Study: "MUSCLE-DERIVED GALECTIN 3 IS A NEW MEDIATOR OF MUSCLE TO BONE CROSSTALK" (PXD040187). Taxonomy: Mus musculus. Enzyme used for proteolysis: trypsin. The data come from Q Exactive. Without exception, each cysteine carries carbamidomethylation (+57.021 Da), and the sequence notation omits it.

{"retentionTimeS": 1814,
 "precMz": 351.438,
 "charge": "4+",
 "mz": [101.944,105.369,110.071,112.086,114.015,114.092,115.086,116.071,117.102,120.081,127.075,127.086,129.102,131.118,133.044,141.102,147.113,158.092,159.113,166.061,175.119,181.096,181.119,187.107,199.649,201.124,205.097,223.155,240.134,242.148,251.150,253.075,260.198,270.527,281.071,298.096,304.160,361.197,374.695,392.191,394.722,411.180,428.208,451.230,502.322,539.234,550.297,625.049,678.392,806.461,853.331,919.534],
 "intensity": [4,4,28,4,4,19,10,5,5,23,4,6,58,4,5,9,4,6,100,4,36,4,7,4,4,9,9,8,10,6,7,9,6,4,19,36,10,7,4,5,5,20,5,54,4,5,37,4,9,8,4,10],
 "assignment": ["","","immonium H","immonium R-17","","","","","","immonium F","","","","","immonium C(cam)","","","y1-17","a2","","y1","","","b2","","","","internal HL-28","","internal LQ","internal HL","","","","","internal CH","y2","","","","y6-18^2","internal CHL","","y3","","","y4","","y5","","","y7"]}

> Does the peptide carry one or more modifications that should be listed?
No, none.

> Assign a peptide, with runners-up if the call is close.
SVCHLQKVFER
Reliability: 0.99